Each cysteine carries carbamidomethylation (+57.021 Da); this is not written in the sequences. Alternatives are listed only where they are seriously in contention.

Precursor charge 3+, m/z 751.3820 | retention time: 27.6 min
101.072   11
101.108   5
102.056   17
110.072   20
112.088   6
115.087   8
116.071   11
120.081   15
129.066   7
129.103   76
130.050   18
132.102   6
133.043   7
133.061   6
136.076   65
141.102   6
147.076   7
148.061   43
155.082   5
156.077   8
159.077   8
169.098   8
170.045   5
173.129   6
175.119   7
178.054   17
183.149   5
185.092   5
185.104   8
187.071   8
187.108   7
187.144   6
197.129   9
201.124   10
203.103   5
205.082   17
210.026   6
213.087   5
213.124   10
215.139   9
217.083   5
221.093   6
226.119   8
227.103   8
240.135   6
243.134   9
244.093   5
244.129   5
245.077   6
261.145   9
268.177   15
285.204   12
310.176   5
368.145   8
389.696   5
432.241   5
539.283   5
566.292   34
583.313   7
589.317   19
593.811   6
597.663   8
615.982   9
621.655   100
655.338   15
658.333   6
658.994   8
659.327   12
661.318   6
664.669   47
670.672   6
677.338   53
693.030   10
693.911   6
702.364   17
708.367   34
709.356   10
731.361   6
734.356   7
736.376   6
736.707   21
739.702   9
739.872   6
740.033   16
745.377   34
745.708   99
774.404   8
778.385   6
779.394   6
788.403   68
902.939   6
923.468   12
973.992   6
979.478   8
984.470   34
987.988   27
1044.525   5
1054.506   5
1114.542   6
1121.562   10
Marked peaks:
mz,ion
148.061,y1
261.145,y2
661.318,y5
774.404,y6
566.292,y9^2+
788.403,y13^2+
902.939,y15^2+
984.470,y16^2+
285.204,b2
677.338,b5
778.385,b6
389.696,b6^2+
1121.562,b9
739.872,b12^2+
130.050,y1-18
243.134,y2-18
1114.542,y9-17
779.394,y13-18^2+
268.177,b2-17
659.327,b5-18
731.361,b12-17^2+
923.468,b15-17^2+
987.988,b16-17^2+
1044.525,b17-17^2+
101.108,a1
745.377,p-18^3+
745.708,p-17^3+
187.144,int(TL-28)
197.129,int(TL-18)
215.139,int(TL)
217.083,int(DT)
244.093,int(EN)
245.077,int(DE)
102.056,imm E
112.088,imm R-17
136.076,imm Y
Candidates, best first:
1. KRYNDTLTENSRLRDEIE (confidence 99%)
Formula: C93H154N30O35
Matched intensity: 47%
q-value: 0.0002
Residues the ladder does not order: K1-R2, N4-D5, L7-E9, N10-R12, R14-E16

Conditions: Taxonomy: Macrostomum lignano. The sample: strain: DV1; material: tail tissue; extract: deglycosylated. Proteins were digested with Lys-N. Spectra were recorded on Q Exactive using HCD fragmentation.